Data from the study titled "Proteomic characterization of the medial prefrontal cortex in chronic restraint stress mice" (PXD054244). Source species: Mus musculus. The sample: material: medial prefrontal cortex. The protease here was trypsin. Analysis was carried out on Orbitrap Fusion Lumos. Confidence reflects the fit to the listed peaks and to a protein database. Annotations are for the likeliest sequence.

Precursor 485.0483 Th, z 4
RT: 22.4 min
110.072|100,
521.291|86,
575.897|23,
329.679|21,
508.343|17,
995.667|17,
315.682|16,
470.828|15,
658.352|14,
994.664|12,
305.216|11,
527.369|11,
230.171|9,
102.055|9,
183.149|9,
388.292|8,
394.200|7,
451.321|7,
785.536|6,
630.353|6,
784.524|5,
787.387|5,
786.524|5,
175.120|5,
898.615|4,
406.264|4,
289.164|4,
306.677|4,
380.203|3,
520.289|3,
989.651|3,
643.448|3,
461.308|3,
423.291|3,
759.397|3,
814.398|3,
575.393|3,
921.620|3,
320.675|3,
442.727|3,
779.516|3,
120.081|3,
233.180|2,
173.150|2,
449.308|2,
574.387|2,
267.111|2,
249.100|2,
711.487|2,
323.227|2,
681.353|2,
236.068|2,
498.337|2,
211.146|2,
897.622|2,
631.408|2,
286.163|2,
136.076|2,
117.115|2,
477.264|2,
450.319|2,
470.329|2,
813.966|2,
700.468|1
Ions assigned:
m/z 451.321: y1 +K(+304.21)
m/z 508.343: y2 +G
m/z 470.828: y3(2+) +K(+304.21)
m/z 527.369: y4(2+) +L
m/z 575.897: y5(2+) +P
m/z 406.264: b1 +(+304.21)-T
m/z 521.291: b2 +D
m/z 658.352: b3 +H
m/z 329.679: b3(2+)
m/z 787.387: b4 +E
m/z 394.200: b4(2+)
m/z 442.727: b5(2+) +P
m/z 631.408: y6-H2O(2+)
m/z 320.675: b3-H2O(2+)
m/z 630.353: a3
m/z 759.397: a4
m/z 183.149: int PL-CO
m/z 211.146: int PL
m/z 249.100: int HE-H2O
m/z 267.111: int HE
m/z 643.448: int PLK(+304.21)
m/z 700.468: int PLK(+304.21)G
m/z 102.055: immonium E
m/z 110.072: immonium H
m/z 305.216: tag ion
Best hit: (+304.21)-TDHEPLK(+304.21)GK(+304.21)
Est. probability: 99%
Other contenders: nothing close
Modifications: a TMTpro tag on the N-terminus, a TMTpro tag on K7 and a TMTpro tag on K9; Matched intensity: 70%; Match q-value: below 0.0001; Taxon: Mus musculus; Residues whose order the peaks leave open: none